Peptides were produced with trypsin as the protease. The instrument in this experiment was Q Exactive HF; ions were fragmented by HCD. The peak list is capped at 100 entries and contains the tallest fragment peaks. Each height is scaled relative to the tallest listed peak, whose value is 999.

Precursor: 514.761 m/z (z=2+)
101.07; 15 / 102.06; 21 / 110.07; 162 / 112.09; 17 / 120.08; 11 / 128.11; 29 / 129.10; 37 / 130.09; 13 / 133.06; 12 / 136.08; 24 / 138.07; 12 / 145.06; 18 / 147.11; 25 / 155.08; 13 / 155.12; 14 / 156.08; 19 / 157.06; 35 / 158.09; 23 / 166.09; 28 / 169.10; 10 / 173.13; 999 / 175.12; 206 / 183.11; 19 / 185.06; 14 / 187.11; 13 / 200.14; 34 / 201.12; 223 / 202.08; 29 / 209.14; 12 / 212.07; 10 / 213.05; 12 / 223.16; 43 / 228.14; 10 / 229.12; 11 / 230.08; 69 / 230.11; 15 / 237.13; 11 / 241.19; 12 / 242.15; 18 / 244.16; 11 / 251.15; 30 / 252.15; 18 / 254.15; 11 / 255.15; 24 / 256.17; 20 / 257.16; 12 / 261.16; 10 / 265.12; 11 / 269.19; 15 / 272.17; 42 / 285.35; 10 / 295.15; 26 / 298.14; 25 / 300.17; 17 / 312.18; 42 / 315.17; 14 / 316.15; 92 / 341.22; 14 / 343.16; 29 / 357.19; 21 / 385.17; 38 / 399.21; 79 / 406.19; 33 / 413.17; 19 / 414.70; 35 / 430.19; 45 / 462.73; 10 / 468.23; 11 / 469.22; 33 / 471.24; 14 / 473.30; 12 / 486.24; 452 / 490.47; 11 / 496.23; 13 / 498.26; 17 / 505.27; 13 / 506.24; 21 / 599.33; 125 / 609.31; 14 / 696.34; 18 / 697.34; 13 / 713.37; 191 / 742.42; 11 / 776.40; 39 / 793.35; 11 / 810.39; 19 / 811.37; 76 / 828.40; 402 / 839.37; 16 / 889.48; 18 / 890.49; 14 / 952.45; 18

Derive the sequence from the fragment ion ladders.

At charge 2+, a precursor m/z of 514.761 gives a neutral mass of 1027.507 Da.

y ladder from the C-terminus, baseline water + proton = 19.018:
y1 175.12: +156.10 = R
y2 312.18: +137.06 = H
y3 399.21: +87.03 = S
y4 486.24: +87.03 = S
y5 599.33: +113.09 = L/I
y6 713.37: +114.04 = N
y7 828.40: +115.03 = D
Spacing between the final y ion and MH+: 200.11 = a gap consistent with L/I + S, or T + V

Beginning at a proton (1.007), read the b ions from the N-terminus:
b2 201.12: +200.11 = a gap consistent with L/I + S, or T + V
b3 316.15: +115.03 = D
b4 430.19: +114.04 = N

Sequence with mass gaps: [200.11]DNLSSHR. L = Leu or Ile.

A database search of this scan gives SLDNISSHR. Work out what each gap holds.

200.11 = SL (calculated 200.116)
Peptide mass: 1027.505 Da (calculated).

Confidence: 99%
Explained peaks:
- H immonium, 110.07
- R-17 immonium, 112.09
- y(1)-17, 158.09
- a(2), 173.13
- y(1), 175.12
- b(2)-18, 183.11
- b(2), 201.12
- int(DN-28), 202.08
- int(LD), 229.12
- int(DN), 230.08
- y(2)-17, 295.15
- b(3)-18, 298.14
- y(5)^2, 300.17
- y(2), 312.18
- int(NIS), 315.17
- b(3), 316.15
- int(LDN), 343.16
- y(6)^2, 357.19
- y(3), 399.21
- y(7)-17^2, 406.19
- b(4)-17, 413.17
- y(7)^2, 414.70
- b(4), 430.19
- y(8)-17^2, 462.73
- y(4)-18, 468.23
- y(4)-17, 469.22
- y(8)^2, 471.24
- y(4), 486.24
- precursor-17^2, 506.24
- y(5), 599.33
- y(6)-17, 696.34
- y(6), 713.37
- y(7)-18, 810.39
- y(7)-17, 811.37
- y(7), 828.40